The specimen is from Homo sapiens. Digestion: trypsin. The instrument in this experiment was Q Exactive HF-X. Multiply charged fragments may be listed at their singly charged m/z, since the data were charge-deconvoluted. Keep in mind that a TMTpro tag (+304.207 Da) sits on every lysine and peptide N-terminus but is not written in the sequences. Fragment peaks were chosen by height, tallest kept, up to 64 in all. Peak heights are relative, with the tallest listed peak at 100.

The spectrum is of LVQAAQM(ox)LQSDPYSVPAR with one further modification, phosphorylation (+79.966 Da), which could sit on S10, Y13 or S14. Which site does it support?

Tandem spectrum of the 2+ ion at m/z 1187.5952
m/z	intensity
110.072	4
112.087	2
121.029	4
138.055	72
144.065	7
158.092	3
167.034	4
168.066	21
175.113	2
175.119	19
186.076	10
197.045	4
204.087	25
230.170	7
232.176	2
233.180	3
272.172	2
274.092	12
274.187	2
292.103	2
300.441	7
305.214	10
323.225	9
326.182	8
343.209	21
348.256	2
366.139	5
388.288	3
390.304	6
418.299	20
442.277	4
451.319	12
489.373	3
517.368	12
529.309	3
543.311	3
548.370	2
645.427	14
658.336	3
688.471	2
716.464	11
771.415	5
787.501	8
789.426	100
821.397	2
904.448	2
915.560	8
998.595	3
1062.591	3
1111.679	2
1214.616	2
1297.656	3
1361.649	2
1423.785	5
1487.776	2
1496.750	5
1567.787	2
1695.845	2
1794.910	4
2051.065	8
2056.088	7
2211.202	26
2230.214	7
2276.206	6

The observation of y7 at 789.426 and y8 at 904.448 is consistent with S10 and inconsistent with Y13. y5 at 529.309, y7 at 789.426 and y8 at 904.448 will fit S10 but will not fit S14. The modified residue is S10: LVQAAQM(ox)LQS(ph)DPYSVPAR.

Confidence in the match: 99%
Ions assigned:
imm R-NH3 112.087
y1-NH3 158.092
y1 175.119
tag ion 305.214
y3-NH3 326.182
y3 343.209
a1 390.304
b1 418.299
y4 442.277
a2 489.373
b2 517.368
y5 529.309
b3 645.427
a4 688.471
b4 716.464
y7-H2O 771.415
b5 787.501
y7 789.426
y8 904.448
b6 915.560
b7-CH4SO 998.595
b7 1062.591
b8-CH4SO 1111.679
y11-H3PO4 1214.616
y12-H3PO4 1361.649
b11-H3PO4 1487.776